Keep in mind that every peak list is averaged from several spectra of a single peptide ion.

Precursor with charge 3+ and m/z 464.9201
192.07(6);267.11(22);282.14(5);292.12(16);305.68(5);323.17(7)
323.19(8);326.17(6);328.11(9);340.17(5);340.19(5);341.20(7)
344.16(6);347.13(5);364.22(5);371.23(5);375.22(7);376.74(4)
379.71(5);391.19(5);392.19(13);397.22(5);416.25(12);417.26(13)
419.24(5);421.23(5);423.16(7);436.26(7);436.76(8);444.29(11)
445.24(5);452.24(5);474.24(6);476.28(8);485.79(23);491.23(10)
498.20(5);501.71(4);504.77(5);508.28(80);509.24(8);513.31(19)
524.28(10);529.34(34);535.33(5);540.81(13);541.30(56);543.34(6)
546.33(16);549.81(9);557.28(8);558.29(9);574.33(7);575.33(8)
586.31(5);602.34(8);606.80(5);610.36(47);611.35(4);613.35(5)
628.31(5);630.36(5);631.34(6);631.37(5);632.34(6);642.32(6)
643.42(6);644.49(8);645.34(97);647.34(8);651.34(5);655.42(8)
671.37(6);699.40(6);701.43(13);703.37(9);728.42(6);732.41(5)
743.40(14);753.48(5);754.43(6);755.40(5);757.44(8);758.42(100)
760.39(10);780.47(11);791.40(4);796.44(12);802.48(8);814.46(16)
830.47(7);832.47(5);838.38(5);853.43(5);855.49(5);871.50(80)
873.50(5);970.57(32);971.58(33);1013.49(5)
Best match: MYQVLLHAYVR (very high, 99%)
Mods: none
Calculated monoisotopic mass: 1391.7384 Da
Stretches of unproven order: A8-R11
Peak labels: 508.28 = y4, 645.34 = y5 +H, 323.17 = y5++, 758.42 = y6 +L, 379.71 = y6++, 871.50 = y7 +L, 436.26 = y7++, 970.57 = y8 +V, 485.79 = y8++, 549.81 = y9++ +Q, 631.34 = y10++ +Y, 421.23 = y10+++, 423.16 = b3 +MYQ, 419.24 = y3-H2O, 628.31 = y5-NH3, 541.30 = y9-NH3++, 267.11 = a2, 292.12 = internal YQ, 364.22 = internal LLH, 391.19 = internal YQV, 971.58 = y8 isotope

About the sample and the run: Material from Zea mays was analysed. These are CID spectra.